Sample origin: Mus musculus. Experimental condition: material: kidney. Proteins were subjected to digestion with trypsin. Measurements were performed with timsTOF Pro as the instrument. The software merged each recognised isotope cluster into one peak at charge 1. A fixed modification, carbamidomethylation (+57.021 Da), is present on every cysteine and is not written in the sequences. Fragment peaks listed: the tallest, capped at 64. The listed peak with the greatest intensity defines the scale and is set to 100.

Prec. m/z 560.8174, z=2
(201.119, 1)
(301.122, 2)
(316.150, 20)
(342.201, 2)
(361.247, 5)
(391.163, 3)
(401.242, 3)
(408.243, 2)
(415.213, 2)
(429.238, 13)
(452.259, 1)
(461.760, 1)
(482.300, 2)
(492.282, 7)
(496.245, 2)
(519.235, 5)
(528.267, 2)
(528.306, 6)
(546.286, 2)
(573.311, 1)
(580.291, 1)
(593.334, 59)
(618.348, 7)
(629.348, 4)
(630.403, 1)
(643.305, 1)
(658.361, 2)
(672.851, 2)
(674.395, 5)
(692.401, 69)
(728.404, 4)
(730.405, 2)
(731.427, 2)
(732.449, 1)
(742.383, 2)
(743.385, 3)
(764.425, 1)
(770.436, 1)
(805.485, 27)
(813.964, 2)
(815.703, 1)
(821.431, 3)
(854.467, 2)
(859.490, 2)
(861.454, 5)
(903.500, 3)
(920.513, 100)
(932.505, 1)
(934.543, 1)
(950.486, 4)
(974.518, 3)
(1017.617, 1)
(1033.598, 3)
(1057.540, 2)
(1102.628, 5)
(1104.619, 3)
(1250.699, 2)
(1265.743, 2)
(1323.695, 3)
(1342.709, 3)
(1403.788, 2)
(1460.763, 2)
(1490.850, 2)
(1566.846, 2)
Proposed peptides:
- SLDLVTMK(+86.04)K (0.85)
PTMs: hydroxyisobutyrylation on K8
Monoisotopic mass: 1119.6209 Da
Precursor mass error: -0.6 ppm
Share of listed intensity explained: 76%
Cleavages seen: 8 of 8
Assigned peaks:
  920.513 y7
  692.401 y5
  593.334 y4
  805.485 y6
  316.150 b3
  429.238 b4
  492.282 y3
  528.306 b5
  674.395 y5-H2O
  361.247 y2
  629.348 b6
  401.242 a4
  974.518 b8
  1033.598 y8
  903.500 y7-NH3
  342.201 int. LDL
  742.383 b7-H2O